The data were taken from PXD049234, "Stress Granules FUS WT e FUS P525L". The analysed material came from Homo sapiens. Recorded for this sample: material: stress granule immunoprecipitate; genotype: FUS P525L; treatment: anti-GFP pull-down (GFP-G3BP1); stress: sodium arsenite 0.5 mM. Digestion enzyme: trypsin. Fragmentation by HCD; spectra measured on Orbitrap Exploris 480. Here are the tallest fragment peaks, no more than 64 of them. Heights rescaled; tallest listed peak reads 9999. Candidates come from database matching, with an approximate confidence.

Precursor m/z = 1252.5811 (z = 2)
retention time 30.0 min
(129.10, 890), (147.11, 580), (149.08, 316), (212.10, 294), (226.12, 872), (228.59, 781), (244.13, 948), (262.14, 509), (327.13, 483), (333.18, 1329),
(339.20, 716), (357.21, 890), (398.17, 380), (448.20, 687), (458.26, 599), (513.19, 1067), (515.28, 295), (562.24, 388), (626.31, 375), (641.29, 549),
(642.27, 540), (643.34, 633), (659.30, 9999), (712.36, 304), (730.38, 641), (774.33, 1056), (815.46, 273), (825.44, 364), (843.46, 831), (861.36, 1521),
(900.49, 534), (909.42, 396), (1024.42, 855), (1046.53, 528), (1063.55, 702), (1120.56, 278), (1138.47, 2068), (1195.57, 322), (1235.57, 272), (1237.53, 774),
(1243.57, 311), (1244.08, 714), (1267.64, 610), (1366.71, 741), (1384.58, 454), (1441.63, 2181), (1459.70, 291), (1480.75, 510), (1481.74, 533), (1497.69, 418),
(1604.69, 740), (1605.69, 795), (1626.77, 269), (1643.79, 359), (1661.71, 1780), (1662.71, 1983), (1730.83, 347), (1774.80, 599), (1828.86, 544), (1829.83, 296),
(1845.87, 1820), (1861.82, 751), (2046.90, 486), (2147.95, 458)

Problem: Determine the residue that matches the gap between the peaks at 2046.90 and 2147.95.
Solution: The observed gap, 101.05, agrees with the residue mass of threonine (T), 101.05.

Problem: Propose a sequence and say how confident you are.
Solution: DKITGQSLGYGFVNYSDPNDADK
ID confidence: 0.99

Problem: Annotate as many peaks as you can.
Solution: y6 at 659.30, y13 at 1441.63, y10 at 1138.47, y15 M+1 at 1662.71, b17 at 1845.87, y15 at 1661.71, y8 at 861.36, y3 at 333.18, int(PNDAD) at 513.19, y7 at 774.33, b2 at 244.13, y1-H2O at 129.10, b3 at 357.21, b2-H2O at 226.12, y9 at 1024.42, b8 at 843.46, y14 M+1 at 1605.69, y11 at 1237.53, y17 at 1861.82, b13 at 1366.71, y14 at 1604.69, b3-H2O at 339.20, precursor-NH3^2 at 1244.08, b10 at 1063.55, y4 at 448.20, b7 at 730.38, b6 at 643.34, b12 at 1267.64, b4 at 458.26, y16 at 1774.80, y1 at 147.11, y6-H2O at 641.29, y6-NH3 at 642.27, b9 at 900.49, b10-NH3 at 1046.53, b14 at 1480.75, y2 at 262.14, y19 at 2046.90, int(DPN) at 327.13, y20 at 2147.95, y5 at 562.24, int(PNDA) at 398.17, b6-NH3 at 626.31, b8-H2O at 825.44, b15 at 1643.79, b16 at 1730.83, precursor-H2O^2 at 1243.57, b7-H2O at 712.36, b5 at 515.28, int(PN) at 212.10, b11 at 1120.56, a8 at 815.46, b15-NH3 at 1626.77

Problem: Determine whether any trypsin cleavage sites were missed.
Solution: Missed cleavage count: 1; located after K2.